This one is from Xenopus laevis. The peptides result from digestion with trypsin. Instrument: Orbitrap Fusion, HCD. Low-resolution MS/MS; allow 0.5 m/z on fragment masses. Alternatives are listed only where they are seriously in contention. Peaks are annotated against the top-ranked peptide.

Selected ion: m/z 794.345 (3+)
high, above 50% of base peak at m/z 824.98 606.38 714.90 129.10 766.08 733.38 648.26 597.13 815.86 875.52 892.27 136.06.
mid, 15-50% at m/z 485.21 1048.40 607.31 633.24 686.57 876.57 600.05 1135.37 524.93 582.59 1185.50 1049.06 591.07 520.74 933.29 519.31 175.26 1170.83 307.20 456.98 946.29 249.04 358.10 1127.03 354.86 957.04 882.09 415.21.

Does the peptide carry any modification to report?
No, none to report.

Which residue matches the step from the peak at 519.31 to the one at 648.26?
The residue matching the gap of 128.95 is glutamate (E), residue mass 129.04.

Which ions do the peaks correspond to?
mz,ion
824.98,y15^2
606.38,y10^2
733.38,b6
648.26,y5
892.27,y7
136.06,imm Y
1048.40,y9
524.93,y9^2
519.31,y4
175.26,y1
358.10,b3
1127.03,y20^2

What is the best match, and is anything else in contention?
KNDMDEPPAGDYGVDEEEKSR
Chance of being right: 0.99

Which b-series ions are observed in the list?
b3 and b6.

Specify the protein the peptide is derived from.
Chromodomain helicase DNA binding protein 4 L homeolog isoform X1 (chd4.L, A0A8J0T5U5), residues 567 to 587 (other genes whose proteins hold it: 1).